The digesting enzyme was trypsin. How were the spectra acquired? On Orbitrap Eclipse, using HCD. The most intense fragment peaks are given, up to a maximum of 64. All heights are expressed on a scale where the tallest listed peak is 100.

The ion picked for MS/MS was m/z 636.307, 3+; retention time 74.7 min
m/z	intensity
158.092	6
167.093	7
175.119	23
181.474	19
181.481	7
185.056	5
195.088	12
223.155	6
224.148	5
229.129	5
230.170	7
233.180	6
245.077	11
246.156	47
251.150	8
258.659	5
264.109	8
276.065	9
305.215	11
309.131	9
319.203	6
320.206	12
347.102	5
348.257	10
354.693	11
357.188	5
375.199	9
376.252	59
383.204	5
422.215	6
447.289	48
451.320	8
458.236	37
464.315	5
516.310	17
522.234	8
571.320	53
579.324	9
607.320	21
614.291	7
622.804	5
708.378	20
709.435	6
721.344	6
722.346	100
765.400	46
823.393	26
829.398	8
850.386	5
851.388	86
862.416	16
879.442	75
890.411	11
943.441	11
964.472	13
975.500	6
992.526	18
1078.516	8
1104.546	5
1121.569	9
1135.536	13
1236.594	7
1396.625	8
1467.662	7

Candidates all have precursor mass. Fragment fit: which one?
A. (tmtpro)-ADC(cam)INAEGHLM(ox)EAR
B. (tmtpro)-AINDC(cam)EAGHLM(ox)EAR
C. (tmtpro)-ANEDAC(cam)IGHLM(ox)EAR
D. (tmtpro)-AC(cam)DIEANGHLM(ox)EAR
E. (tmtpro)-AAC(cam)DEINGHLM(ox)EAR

The answer is (tmtpro)-AAC(cam)DEINGHLM(ox)EAR, option E.

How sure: 0.99
Fragment ions: [(175.119, "y1"), (246.156, "y2"), (375.199, "y3"), (522.234, "y4"), (829.398, "y7"), (943.441, "y8"), (376.252, "b1"), (447.289, "b2"), (607.320, "b3"), (722.346, "b4"), (851.388, "b5"), (964.472, "b6"), (1078.516, "b7"), (1135.536, "b8"), (158.092, "y1-17"), (229.129, "y2-17"), (357.188, "y3-18"), (458.236, "y4-64"), (571.320, "y5-64"), (708.378, "y6-64"), (765.400, "y7-64"), (879.442, "y8-64"), (992.526, "y9-64"), (1121.569, "y10-64"), (1236.594, "y11-64"), (1396.625, "y12-64"), (1467.662, "y13-64"), (348.257, "a1"), (579.324, "a3"), (823.393, "a5"), (167.093, "int(GH-28)"), (195.088, "int(GH)"), (223.155, "int(HL-28)"), (245.077, "int(DE)"), (251.150, "int(HL)"), (276.065, "int(C(cam)D)"), (309.131, "int(NGH)"), (347.102, "int(AC(cam)D)"), (422.215, "int(INGH)"), (305.215, "whole tag")]